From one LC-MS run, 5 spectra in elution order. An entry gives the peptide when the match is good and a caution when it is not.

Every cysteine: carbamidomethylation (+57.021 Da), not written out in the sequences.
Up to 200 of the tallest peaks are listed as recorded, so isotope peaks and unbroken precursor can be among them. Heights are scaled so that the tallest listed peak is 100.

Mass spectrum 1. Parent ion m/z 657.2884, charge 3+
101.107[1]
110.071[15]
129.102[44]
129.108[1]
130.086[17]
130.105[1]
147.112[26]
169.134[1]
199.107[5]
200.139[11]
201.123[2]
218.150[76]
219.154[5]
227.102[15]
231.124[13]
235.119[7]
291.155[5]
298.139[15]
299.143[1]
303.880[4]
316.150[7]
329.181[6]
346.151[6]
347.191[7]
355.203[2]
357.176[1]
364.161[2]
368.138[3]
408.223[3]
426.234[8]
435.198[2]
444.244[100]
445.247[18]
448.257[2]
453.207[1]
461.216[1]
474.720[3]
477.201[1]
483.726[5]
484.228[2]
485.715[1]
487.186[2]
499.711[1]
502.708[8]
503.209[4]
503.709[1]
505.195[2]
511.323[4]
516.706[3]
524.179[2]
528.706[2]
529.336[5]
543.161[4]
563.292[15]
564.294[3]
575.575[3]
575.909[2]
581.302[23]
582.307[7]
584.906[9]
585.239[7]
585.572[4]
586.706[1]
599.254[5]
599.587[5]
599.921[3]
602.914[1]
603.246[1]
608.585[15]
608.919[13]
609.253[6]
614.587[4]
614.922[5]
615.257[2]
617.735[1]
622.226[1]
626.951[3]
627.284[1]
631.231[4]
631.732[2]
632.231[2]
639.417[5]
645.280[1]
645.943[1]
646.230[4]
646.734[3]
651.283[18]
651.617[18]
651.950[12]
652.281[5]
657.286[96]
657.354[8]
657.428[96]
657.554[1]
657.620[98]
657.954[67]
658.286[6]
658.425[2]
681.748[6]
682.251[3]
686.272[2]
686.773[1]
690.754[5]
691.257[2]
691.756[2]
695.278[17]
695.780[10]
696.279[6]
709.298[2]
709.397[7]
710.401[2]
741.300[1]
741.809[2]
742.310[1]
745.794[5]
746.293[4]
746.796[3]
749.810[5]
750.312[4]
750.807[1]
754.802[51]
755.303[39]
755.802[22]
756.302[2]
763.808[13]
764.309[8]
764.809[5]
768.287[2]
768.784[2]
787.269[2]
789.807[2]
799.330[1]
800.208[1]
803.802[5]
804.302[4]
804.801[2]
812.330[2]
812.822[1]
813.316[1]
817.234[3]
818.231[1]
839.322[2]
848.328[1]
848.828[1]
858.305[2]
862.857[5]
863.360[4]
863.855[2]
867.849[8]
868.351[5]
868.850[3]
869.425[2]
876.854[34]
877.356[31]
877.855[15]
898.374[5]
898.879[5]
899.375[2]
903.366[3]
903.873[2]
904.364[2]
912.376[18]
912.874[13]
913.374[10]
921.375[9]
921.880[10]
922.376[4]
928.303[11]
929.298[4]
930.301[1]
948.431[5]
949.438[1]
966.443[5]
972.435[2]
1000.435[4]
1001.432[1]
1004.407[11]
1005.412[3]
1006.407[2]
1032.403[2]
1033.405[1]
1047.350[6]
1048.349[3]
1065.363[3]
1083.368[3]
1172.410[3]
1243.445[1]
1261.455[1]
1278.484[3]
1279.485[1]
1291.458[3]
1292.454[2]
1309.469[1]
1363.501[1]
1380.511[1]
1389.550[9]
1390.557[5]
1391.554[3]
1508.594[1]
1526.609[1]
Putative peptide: unknown

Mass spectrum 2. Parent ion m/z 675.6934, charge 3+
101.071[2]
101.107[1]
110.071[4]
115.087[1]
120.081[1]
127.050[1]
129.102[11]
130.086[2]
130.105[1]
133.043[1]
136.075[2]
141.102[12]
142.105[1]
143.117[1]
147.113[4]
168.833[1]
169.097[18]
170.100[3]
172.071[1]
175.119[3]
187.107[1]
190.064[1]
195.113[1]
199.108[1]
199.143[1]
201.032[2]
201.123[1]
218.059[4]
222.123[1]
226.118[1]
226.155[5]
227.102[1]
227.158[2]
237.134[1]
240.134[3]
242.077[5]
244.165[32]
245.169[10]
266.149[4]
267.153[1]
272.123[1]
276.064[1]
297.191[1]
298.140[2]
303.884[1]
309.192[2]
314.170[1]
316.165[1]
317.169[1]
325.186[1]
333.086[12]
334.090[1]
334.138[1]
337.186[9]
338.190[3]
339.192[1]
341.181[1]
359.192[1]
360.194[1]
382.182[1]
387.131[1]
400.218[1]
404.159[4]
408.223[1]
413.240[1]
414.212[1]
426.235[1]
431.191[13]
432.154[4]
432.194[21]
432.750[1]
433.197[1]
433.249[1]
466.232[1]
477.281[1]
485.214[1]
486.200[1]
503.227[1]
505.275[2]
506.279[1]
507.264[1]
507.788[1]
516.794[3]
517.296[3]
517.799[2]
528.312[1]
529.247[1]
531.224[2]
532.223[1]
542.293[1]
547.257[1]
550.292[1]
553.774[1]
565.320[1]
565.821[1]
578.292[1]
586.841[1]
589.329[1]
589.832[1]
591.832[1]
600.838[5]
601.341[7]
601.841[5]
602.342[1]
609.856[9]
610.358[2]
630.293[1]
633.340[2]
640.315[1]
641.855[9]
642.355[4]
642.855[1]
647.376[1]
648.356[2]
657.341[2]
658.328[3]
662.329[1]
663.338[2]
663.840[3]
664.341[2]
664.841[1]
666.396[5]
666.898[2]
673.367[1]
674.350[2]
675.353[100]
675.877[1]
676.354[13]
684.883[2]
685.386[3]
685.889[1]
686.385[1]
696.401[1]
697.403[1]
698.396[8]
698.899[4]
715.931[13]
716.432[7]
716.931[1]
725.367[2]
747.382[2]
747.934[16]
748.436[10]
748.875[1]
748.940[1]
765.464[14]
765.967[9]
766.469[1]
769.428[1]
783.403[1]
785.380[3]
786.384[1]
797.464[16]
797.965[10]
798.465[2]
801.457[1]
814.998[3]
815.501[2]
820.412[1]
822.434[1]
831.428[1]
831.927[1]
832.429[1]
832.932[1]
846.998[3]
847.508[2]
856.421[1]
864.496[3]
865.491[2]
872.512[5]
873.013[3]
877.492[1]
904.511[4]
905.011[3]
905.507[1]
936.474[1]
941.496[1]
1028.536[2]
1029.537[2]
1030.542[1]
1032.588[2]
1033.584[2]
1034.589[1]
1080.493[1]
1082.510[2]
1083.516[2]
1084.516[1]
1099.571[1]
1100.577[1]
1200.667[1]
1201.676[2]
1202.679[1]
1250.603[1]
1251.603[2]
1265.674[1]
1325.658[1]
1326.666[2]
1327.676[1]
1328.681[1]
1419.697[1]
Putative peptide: GCDVVVIPAGVPRKPGM[Oxidation]TR (outside chance, 25%); or GCDVVVIPAGVPRKP[Oxidation]GMTR (outside chance, 15%)
Same sequence; the site is what is uncertain.
Peaks accounted for for the first candidate: Imm-K = 101.107 | Imm-C(cam) = 133.043 | y1 = 175.119 | a2 = 190.064 | b2 = 218.059 | int PAG = 226.118 | int DVV = 314.170 | int PAGV = 325.186 | b3 = 333.086 | b3 isotope = 334.090 | a4 = 404.159 | int DVVV = 413.240 | b4 = 432.154 | a5 = 503.227 | b5 = 531.224 | b5 isotope = 532.223 | y12-CH4SO^2 = 609.856 | y12-CH4SO^2 isotope = 610.358 | b6 = 630.293 | y12-NH3^2 = 633.340 | y12^2 = 641.855 | y12^2 isotope = 642.355 | y12^2 2nd isotope = 642.855 | y13-CH4SO^2 = 666.396 | y13-CH4SO^2 isotope = 666.898 | y13^2 = 698.396 | y13^2 isotope = 698.899 | y14-CH4SO^2 = 715.931 | y14-CH4SO^2 isotope = 716.432 | y14-CH4SO^2 2nd isotope = 716.931 | b7-H2O = 725.367 | y14^2 = 747.934 | y14^2 isotope = 748.436 | y14^2 2nd isotope = 748.940 | y15-CH4SO^2 = 765.464 | y15-CH4SO^2 isotope = 765.967 | y15-CH4SO^2 2nd isotope = 766.469 | y15^2 = 797.464 | y15^2 isotope = 797.965 | y15^2 2nd isotope = 798.465 | y16-CH4SO^2 = 814.998 | y16-CH4SO^2 isotope = 815.501 | y16^2 = 846.998 | y16^2 isotope = 847.508 | y17-CH4SO^2 = 872.512 | y17-CH4SO^2 isotope = 873.013 | y17^2 = 904.511 | y17^2 isotope = 905.011 | y17^2 2nd isotope = 905.507 | y8-NH3 = 941.496 | y12-NH3 = 1265.674

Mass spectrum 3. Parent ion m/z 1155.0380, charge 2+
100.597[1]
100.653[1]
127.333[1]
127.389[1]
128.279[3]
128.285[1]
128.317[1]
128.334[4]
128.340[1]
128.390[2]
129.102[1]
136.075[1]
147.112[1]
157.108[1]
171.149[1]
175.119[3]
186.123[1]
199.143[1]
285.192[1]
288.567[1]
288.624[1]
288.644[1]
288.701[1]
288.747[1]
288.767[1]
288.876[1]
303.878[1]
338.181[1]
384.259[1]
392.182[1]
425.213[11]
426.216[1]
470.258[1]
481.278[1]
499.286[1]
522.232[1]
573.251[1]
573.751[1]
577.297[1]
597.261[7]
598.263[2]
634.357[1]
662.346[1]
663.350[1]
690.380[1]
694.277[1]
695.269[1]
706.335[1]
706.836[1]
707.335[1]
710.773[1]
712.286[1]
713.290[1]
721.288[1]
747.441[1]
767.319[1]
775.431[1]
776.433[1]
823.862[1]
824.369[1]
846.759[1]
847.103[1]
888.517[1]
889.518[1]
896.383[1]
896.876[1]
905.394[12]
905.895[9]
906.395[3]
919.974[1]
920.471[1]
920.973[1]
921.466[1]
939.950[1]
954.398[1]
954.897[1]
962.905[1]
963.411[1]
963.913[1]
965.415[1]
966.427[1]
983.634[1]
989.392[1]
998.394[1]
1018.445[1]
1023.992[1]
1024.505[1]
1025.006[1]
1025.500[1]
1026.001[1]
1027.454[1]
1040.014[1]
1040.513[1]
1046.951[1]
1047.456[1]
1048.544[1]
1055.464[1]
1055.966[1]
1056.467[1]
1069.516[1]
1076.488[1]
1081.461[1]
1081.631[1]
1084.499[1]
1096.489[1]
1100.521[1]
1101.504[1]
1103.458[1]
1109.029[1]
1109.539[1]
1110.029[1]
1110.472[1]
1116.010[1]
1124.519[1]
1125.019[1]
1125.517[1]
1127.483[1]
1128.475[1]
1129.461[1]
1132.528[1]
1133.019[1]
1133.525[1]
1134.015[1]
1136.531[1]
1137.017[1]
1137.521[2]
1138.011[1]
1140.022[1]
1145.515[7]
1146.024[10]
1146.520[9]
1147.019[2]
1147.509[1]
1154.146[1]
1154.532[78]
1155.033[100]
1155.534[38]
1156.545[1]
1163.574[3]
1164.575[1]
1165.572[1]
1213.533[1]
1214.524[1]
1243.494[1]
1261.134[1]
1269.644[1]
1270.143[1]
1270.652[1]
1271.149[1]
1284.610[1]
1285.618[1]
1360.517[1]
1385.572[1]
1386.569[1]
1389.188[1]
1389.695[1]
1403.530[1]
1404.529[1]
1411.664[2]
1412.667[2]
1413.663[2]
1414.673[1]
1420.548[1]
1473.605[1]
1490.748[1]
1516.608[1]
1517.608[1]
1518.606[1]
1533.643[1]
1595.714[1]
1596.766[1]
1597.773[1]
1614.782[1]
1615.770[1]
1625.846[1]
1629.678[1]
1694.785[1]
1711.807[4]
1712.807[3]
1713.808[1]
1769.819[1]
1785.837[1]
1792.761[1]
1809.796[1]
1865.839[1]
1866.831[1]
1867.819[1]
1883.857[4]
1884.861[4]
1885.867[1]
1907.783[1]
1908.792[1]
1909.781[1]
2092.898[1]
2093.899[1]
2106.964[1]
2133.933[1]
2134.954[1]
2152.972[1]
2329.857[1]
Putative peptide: VVGKDYLLCDYNRDGDSYR as its M+1 isotope (secure, 99%)
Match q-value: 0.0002
Peaks accounted for: Imm-Y = 136.075 | y1-H2O = 157.108 | a2 = 171.149 | y1 = 175.119 | int GK = 186.123 | b2 = 199.143 | int VGK = 285.192 | y2 = 338.181 | b4 = 384.259 | int DYL = 392.182 | y3 = 425.213 | y3 isotope = 426.216 | b5-H2O = 481.278 | b5 = 499.286 | y4-H2O = 522.232 | y9^2 = 573.251 | y9^2 isotope = 573.751 | y5 = 597.261 | y5 isotope = 598.263 | a6 = 634.357 | b6 = 662.346 | b6 isotope = 663.350 | y6-H2O = 694.277 | y11^2 = 710.773 | y6 = 712.286 | y6 isotope = 713.290 | a7 = 747.441 | y12^2 = 767.319 | b7 = 775.431 | b7 isotope = 776.433 | y13^2 = 823.862 | y13^2 isotope = 824.369 | b8 = 888.517 | b8 isotope = 889.518 | y14-H2O^2 = 896.383 | y14-NH3^2 = 896.876 | y14^2 = 905.394 | y14^2 isotope = 905.895 | y14^2 2nd isotope = 906.395 | y15-NH3^2 = 954.398 | y15-NH3^2 isotope = 954.897 | y15^2 = 962.905 | y15^2 isotope = 963.411 | y15^2 2nd isotope = 963.913 | y16-NH3^2 = 1018.445 | y17-NH3^2 = 1046.951 | y17-NH3^2 isotope = 1047.456 | b9 = 1048.544 | y17^2 = 1055.464 | y17^2 isotope = 1055.966 | y17^2 2nd isotope = 1056.467 | y18-NH3^2 = 1096.489 | y9-H2O = 1127.483 | y9-NH3 = 1128.475 | prec^2 = 1154.532 | prec^2 isotope = 1155.033 | prec^2 2nd isotope = 1155.534 | b10 = 1163.574 | b10 isotope = 1164.575 | b10 2nd isotope = 1165.572 | y10-NH3 = 1243.494 | y11-NH3 = 1403.530 | y11-NH3 isotope = 1404.529 | y11 = 1420.548 | y12-NH3 = 1516.608 | y12-NH3 isotope = 1517.608 | y12-NH3 2nd isotope = 1518.606 | y12 = 1533.643 | b13 = 1596.766 | b13 isotope = 1597.773 | y13-NH3 = 1629.678 | b14-NH3 = 1694.785 | b14 = 1711.807 | b14 isotope = 1712.807 | b14 2nd isotope = 1713.808 | y14-NH3 = 1792.761 | b16-H2O = 1865.839 | b16-NH3 = 1866.831 | b16-NH3 isotope = 1867.819 | b16 = 1883.857 | b16 isotope = 1884.861 | b16 2nd isotope = 1885.867 | y15-NH3 = 1907.783 | y15-NH3 isotope = 1908.792 | y15-NH3 2nd isotope = 1909.781 | y17-NH3 = 2092.898 | y17-NH3 isotope = 2093.899 | b18 = 2133.933 | b18 isotope = 2134.954

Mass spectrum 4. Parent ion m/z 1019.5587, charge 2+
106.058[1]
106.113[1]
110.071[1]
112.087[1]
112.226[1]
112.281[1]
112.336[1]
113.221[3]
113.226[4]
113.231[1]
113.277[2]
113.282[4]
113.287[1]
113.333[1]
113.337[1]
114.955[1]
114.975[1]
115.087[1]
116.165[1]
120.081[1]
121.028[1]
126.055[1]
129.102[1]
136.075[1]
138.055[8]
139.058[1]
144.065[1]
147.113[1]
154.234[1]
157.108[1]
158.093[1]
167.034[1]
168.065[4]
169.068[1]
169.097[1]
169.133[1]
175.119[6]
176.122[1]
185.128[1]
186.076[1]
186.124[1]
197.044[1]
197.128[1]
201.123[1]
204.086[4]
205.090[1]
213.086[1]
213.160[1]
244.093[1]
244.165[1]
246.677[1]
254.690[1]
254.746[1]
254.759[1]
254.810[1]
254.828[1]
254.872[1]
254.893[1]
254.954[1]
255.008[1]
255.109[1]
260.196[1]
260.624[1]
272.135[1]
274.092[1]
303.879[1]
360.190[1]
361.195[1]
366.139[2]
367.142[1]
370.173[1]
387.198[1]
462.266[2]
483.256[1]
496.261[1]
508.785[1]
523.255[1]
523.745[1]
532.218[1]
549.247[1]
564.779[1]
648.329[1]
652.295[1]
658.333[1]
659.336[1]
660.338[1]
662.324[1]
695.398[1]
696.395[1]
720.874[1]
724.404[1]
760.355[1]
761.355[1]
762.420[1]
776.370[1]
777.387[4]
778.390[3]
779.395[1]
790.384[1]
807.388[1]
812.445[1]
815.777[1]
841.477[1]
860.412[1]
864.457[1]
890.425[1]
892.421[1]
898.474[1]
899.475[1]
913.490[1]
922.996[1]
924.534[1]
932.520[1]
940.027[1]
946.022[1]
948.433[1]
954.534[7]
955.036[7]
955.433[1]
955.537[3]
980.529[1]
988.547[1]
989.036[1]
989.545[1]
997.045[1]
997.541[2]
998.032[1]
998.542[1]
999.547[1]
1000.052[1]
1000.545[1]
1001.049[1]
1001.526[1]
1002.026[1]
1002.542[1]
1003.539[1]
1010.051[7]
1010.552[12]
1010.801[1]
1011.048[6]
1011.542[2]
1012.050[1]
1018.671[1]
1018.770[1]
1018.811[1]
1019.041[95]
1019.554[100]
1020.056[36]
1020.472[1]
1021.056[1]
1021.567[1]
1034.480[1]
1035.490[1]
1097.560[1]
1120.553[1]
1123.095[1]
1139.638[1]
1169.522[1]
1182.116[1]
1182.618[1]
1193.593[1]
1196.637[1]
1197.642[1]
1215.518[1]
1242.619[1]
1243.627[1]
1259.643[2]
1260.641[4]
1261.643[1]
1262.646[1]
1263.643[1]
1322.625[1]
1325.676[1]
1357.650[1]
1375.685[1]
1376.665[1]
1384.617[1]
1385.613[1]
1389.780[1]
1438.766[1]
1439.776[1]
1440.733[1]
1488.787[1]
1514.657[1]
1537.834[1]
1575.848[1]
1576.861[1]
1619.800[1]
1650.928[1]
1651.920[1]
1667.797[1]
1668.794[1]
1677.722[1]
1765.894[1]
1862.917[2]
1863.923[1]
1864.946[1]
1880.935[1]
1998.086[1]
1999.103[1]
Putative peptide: ETRLVLEVAQHLGESTVR as its M+1 isotope (secure, 99%)
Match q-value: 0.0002
Peaks accounted for: Imm-H = 110.071 | Imm-R-NH3 = 112.087 | y1-H2O = 157.108 | y1-NH3 = 158.093 | y1 = 175.119 | y1 isotope = 176.122 | b2-H2O = 213.086 | b3-NH3 = 370.173 | b3 = 387.198 | y4 = 462.266 | b4-NH3 = 483.256 | y6 = 648.329 | b12^2 = 695.398 | b7 = 841.477 | y8 = 898.474 | y8 isotope = 899.475 | b17-H2O^2 = 922.996 | y17-NH3^2 = 946.022 | y17^2 = 954.534 | y17^2 isotope = 955.036 | y17^2 2nd isotope = 955.537 | prec-H2O^2 = 1010.051 | prec-NH3^2 = 1010.552 | prec-NH3^2 isotope = 1011.048 | prec-NH3^2 2nd isotope = 1011.542 | prec-NH3^2 3rd isotope = 1012.050 | y10 = 1097.560 | b10 = 1139.638 | y11 = 1196.637 | y11 isotope = 1197.642 | y12 = 1325.676 | b12 = 1389.780 | y13 = 1438.766 | y13 isotope = 1439.776 | y14 = 1537.834 | b14 = 1575.848 | b14 isotope = 1576.861 | y15 = 1650.928 | y15 isotope = 1651.920

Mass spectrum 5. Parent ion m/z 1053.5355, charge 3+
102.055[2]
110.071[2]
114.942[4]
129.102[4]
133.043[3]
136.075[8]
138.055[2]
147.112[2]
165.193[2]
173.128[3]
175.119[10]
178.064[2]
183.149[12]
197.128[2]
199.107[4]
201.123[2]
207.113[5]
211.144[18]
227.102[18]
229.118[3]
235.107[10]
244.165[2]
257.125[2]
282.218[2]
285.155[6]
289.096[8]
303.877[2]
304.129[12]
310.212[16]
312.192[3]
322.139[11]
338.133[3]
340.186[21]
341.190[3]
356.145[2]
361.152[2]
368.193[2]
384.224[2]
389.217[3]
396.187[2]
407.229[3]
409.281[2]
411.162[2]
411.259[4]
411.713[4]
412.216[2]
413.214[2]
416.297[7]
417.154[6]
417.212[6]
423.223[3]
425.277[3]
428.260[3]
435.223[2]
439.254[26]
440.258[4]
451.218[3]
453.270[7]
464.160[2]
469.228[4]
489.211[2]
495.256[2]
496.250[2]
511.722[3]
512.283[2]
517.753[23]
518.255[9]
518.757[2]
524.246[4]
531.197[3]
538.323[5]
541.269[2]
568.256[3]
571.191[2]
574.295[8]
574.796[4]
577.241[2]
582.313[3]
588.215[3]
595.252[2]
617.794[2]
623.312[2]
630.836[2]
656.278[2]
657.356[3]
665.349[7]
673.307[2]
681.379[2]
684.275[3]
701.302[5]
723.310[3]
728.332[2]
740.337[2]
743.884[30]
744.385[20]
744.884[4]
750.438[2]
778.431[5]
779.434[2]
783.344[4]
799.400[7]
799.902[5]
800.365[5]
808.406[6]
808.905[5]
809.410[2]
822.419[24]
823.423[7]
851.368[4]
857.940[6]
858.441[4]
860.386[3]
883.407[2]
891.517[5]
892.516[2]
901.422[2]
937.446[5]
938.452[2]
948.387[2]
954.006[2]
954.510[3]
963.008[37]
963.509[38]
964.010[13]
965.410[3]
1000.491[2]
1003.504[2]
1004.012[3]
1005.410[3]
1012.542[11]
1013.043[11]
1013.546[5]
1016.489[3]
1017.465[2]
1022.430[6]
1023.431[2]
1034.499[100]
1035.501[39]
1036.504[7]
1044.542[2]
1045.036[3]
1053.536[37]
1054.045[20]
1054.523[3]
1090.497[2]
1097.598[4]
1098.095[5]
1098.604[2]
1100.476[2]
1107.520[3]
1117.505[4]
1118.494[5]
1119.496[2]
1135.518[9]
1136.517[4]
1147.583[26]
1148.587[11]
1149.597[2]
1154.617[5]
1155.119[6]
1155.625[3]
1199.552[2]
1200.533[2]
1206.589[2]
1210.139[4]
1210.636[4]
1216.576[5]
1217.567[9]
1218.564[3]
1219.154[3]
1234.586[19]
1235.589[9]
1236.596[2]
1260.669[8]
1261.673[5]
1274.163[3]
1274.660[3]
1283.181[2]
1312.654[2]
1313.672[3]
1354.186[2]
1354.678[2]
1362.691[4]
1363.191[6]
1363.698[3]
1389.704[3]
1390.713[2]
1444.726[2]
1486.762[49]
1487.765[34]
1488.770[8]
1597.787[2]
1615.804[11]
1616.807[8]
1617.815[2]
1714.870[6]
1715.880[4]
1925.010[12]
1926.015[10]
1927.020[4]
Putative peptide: YASICQQNGIVPIVEPEILPDGD[Dehydrated]HDLKR (uncertain, 45%); or YASICQQNGIVPIVEPEILPDGDHD[Dehydrated]LKR (uncertain, 45%)
Same sequence; the site is what is uncertain.
Peaks accounted for for the first candidate: Imm-E = 102.055 | Imm-H = 110.071 | Imm-C(cam) = 133.043 | Imm-Y = 136.075 | int SI-CO = 173.128 | y1 = 175.119 | int PI-CO = 183.149 | int VP = 197.128 | int EP-CO = 199.107 | int SI = 201.123 | a2 = 207.113 | int PI = 211.144 | int EP = 227.102 | int VE = 229.118 | b2 = 235.107 | int QQ = 257.125 | int NGI = 285.155 | int CQ = 289.096 | b3-H2O = 304.129 | int IVP = 310.212 | b3 = 322.139 | int EPE-H2O = 338.133 | int PEI = 340.186 | int PEI isotope = 341.190 | int EPE = 356.145 | int SIC = 361.152 | int NGIV = 384.224 | a4 = 407.229 | int VPIV = 409.281 | y7^2 = 411.713 | y7^2 isotope = 412.216 | int QNGI = 413.214 | y3 = 416.297 | int CQQ = 417.154 | b4-H2O = 417.212 | b4 = 435.223 | int PIVE = 439.254 | int PIVE isotope = 440.258 | int PEIL = 453.270 | y8^2 = 469.228 | int SICQ = 489.211 | y9^2 = 517.753 | y9^2 isotope = 518.255 | y9^2 2nd isotope = 518.757 | int CQQN = 531.197 | y10^2 = 574.295 | y10^2 isotope = 574.796 | b5-H2O = 577.241 | b5 = 595.252 | y11^2 = 630.836 | int PIVEPE = 665.349 | b6 = 723.310 | y13^2 = 743.884 | y13^2 isotope = 744.385 | y13^2 2nd isotope = 744.884 | y14-H2O^2 = 799.400 | y14-H2O^2 isotope = 799.902 | y14^2 = 808.406 | y14^2 isotope = 808.905 | y14^2 2nd isotope = 809.410 | y7 = 822.419 | y7 isotope = 823.423 | b7 = 851.368 | y15^2 = 857.940 | y15^2 isotope = 858.441 | y8 = 937.446 | y8 isotope = 938.452 | b8-NH3 = 948.387 | y17-H2O^2 = 954.006 | y17-H2O^2 isotope = 954.510 | y17^2 = 963.008 | y17^2 isotope = 963.509 | y17^2 2nd isotope = 964.010 | b8 = 965.410 | b9-NH3 = 1005.410 | y18^2 = 1012.542 | y18^2 isotope = 1013.043 | y18^2 2nd isotope = 1013.546 | y9-H2O = 1016.489 | y9-NH3 = 1017.465 | b9 = 1022.430 | b9 isotope = 1023.431 | y9 = 1034.499 | y9 isotope = 1035.501 | y9 2nd isotope = 1036.504 | prec^3 = 1053.536 | y20^2 = 1097.598 | y20^2 isotope = 1098.095 | y20^2 2nd isotope = 1098.604 | a10 = 1107.520 | b10-H2O = 1117.505 | b10-NH3 = 1118.494 | b10-NH3 isotope = 1119.496 | b10 = 1135.518 | b10 isotope = 1136.517 | y10 = 1147.583 | y10 isotope = 1148.587 | y10 2nd isotope = 1149.597 | y21^2 = 1154.617 | y21^2 isotope = 1155.119 | y21^2 2nd isotope = 1155.625 | a11 = 1206.589 | y22-NH3^2 = 1210.139 | y22-NH3^2 isotope = 1210.636 | b11-H2O = 1216.576 | b11-NH3 = 1217.567 | b11-NH3 isotope = 1218.564 | b11 = 1234.586 | b11 isotope = 1235.589 | b11 2nd isotope = 1236.596 | y11 = 1260.669 | y11 isotope = 1261.673 | y23-NH3^2 = 1274.163 | y23-NH3^2 isotope = 1274.660 | y24-NH3^2 = 1354.186 | y24-NH3^2 isotope = 1354.678 | y24^2 = 1362.691 | y24^2 isotope = 1363.191 | y24^2 2nd isotope = 1363.698 | y12 = 1389.704 | y12 isotope = 1390.713 | b13 = 1444.726 | y13 = 1486.762 | y13 isotope = 1487.765 | y13 2nd isotope = 1488.770 | y14-H2O = 1597.787 | y14 = 1615.804 | y14 isotope = 1616.807 | y14 2nd isotope = 1617.815 | y15 = 1714.870 | y15 isotope = 1715.880 | y17 = 1925.010 | y17 isotope = 1926.015 | y17 2nd isotope = 1927.020

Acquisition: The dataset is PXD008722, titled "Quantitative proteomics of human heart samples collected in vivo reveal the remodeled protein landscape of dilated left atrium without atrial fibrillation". The sample under study is from Homo sapiens. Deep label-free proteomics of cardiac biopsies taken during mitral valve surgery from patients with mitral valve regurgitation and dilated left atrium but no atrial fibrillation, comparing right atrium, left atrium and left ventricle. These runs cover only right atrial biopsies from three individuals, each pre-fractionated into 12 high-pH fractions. Experimental condition: material: right atrium biopsy; clinical group: mitral valve regurgitation; fraction: 3. The peptides come from proteins digested with trypsin. Measured on Q Exactive (HCD).